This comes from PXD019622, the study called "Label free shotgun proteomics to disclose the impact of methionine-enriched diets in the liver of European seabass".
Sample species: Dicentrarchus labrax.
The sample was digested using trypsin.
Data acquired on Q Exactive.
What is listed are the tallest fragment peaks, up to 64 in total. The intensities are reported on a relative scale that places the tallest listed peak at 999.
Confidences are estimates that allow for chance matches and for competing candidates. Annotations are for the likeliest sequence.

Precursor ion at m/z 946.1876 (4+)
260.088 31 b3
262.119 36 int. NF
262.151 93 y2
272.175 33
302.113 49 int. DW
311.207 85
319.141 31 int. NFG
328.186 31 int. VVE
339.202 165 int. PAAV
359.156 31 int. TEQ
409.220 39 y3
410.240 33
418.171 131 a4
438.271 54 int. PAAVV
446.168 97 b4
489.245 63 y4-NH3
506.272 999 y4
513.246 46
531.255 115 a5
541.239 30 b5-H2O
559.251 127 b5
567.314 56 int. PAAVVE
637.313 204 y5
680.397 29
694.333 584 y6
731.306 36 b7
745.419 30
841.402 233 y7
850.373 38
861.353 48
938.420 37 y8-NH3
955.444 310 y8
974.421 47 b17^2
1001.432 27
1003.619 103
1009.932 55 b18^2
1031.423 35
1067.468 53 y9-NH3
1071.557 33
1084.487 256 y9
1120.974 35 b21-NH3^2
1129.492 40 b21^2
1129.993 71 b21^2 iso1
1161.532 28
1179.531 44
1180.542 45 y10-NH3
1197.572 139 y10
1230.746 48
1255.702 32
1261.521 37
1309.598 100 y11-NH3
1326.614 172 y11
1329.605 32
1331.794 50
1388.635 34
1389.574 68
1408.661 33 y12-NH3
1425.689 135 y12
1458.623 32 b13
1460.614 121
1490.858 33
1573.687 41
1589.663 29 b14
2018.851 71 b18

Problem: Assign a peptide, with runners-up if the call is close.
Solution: GSDWLGDQDAIHYMTEQAPAAVVELENFGMPFSR
Confidence: 0.99
Lower-ranked matches: -

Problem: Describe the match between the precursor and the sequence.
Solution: The theoretical value, m/z 946.1870, yields a relative error of +0.6 ppm.

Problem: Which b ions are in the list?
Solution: b3, b4, b5, b7, b13, b14, b17, b18 and b21.